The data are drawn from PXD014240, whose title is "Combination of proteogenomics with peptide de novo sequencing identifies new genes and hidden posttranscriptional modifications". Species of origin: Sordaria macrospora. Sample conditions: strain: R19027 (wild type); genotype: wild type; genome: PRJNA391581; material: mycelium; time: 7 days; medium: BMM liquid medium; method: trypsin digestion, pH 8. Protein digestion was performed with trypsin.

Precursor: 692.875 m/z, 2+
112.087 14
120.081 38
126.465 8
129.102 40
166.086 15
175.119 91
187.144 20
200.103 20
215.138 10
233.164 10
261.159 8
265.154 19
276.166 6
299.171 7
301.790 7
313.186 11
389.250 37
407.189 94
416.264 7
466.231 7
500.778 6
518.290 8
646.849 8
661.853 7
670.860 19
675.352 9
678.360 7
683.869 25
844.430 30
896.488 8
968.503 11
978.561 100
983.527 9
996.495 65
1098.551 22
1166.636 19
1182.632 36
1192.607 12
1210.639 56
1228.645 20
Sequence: GVLDSFLIEITR and a sodium ion in place of a proton (+21.982 Da), position not fixed by the fragments 90%
Protein: 6-phosphogluconate dehydrogenase, decarboxylating (SMACR_02832, A0A8S9A005)
Neutral mass: 1383.735 Da
Fragment annotation:
ion	m/z
imm(R-NH3)	112.087
imm(F)	120.081
a2	129.102
y1	175.119
int IT-CO	187.144
int IT	215.138
int FL-CO	233.164
int FL	261.159
y2	276.166
y3	389.250
b4	407.189
y4	518.290
precursor-H2O²⁺	683.869
a9	968.503
y8	978.561
b9	996.495
y9-NH3	1098.551
a11	1182.632
b11-H2O	1192.607
b11	1210.639
y10	1228.645